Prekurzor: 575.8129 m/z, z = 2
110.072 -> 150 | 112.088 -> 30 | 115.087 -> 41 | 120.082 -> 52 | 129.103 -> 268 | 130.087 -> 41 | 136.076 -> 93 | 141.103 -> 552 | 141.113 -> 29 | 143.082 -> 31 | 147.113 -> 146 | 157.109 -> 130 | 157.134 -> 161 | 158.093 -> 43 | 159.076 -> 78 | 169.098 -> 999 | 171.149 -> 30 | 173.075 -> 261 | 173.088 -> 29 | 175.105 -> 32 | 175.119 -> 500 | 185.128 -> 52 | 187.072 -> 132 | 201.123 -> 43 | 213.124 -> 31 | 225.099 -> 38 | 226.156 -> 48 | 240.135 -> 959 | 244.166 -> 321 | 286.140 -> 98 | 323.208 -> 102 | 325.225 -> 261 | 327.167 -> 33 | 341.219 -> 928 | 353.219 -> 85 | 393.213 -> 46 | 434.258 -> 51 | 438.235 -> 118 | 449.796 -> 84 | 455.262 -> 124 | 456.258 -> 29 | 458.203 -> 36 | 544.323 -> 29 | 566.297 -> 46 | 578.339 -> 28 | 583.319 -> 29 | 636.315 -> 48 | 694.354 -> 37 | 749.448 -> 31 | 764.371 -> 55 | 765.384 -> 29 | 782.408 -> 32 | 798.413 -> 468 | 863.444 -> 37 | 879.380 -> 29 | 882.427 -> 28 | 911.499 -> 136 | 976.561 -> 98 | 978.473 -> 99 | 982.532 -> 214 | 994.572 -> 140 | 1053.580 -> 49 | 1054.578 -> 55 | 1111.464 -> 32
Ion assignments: 147.113 y1 +K; 244.166 y2 +P; 341.219 y3 +P; 455.262 y4 +N; 583.319 y5 +Q; 798.413 y7 +SQ; 911.499 y8 +I; 982.532 y9 +A; 1053.580 y10 +A; 169.098 b2 +PA; 240.135 b3 +A; 353.219 b4 +I; 129.103 y1-18; 130.087 y1-17; 226.156 y2-18; 323.208 y3-18; 438.235 y4-17; 566.297 y5-17; 694.354 y6-17; 141.103 a2; 325.225 a4; 115.087 int(AA-28); 143.082 int(AA); 157.134 int(AI-28); 185.128 int(AI); 201.123 int(IS); 458.203 int(SQQN); 1054.578 y10 isotope
Peptide: PAAISQQNPPK
Estimated confidence: confident, 99%
Alternative assignments: none
Formula: C50H83N15O16
Monoisotopic mass: 1149.6142 Da
Matched intensity: 70%
Backbone bonds with an ion: 9 of 10
Protein: F-box-like/WD repeat-containing protein TBL1Y (TBL1Y, Q9BQ87)
Location: 126-136
Neutral mass: 1149.611 Da
Residues the ladder does not order: S5-Q6

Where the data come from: Species of origin: Homo sapiens. Fragmentation: HCD.